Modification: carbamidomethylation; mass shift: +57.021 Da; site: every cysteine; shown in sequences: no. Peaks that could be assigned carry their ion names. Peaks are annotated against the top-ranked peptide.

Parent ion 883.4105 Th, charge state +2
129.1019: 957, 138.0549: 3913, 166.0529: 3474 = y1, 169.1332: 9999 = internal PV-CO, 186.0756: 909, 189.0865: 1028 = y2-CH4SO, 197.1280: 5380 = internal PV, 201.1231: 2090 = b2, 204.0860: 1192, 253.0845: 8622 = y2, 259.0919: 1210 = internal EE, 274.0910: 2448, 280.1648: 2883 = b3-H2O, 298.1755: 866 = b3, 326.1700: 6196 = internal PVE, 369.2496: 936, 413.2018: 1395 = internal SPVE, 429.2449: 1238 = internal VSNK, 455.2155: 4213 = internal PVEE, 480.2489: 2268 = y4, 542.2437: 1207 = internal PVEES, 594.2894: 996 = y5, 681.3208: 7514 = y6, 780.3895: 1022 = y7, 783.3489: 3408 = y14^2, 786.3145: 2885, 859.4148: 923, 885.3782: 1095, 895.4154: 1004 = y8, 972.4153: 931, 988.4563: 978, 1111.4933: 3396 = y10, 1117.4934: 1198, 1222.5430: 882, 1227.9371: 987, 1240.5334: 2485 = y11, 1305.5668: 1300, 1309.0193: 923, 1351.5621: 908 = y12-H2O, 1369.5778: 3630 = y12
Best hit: ISPVEESEDVSNKVSM(ox)
Confidence in the match: very strong, 99%
PTMs: oxidation on M16
Chemical formula: C72H120N18O31S
Precursor mass error: -1.3 ppm
Backbone bonds with an ion: 12 of 15
Protein match: Syndecan-4 (SDC4, P31431)
Order not fixed by the main ion series: I1-S2, S7-E8, K13-V14

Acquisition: The sample was taken from Homo sapiens. Conditions of this sample: strain: MDA-MB-231; material: conditioned medium (secretome); method: SILAC, Q Exactive. Ions fragmented via HCD.